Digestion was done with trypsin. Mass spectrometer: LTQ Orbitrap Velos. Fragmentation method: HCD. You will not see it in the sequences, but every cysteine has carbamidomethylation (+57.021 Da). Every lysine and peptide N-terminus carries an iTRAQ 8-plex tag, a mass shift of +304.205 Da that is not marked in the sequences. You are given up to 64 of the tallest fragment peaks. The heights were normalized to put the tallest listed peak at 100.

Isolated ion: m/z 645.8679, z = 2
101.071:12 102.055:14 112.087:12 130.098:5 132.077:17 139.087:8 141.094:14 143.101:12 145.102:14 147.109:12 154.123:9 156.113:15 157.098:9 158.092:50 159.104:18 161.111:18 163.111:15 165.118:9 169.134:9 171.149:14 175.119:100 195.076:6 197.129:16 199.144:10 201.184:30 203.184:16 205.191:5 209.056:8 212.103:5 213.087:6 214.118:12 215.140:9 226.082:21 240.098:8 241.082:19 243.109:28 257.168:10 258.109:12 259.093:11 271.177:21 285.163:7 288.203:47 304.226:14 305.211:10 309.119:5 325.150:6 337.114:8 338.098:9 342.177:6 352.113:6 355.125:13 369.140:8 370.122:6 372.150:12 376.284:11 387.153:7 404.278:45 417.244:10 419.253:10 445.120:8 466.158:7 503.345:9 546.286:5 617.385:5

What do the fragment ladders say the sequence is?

The precursor at m/z 645.8679, charge 2+, has a neutral mass of 1289.721 Da.

From a start of water plus a proton (19.018), the y ions read from the C-terminal end:
y1 175.119: +156.101 = R
y2 288.203: +113.084 = L/I
y3 417.244: +129.041 = E
y4 546.286: +129.042 = E
Delta mass, final y ion to intact peptide (MH+): 744.44 = an unresolved gap

b series, read from the N-terminus, starting from a proton (1.007):
b1 404.278: +403.271 = V with the terminal +304.21
b2 503.345: +99.067 = V
b3 617.385: +114.040 = N

b 617.385 plus y 546.286 differs from the neutral mass plus two protons by 128.06 = Q

The peptide comes out as VVNQEELR, calculated mass 1289.725 Da. Caveat: nothing in these steps tells L from I.

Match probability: 0.99
Fragment ions: 101.071 = imm Q, 102.055 = imm E, 112.087 = imm R-17, 158.092 = y1-17, 175.119 = y1, 271.177 = y2-17, 288.203 = y2, 305.211 = cleaved tag, 342.177 = int. VNQ, 369.140 = int. QEE-18, 372.150 = int. NQE, 376.284 = a1, 387.153 = int. QEE, 404.278 = b1, 417.244 = y3, 503.345 = b2, 546.286 = y4, 617.385 = b3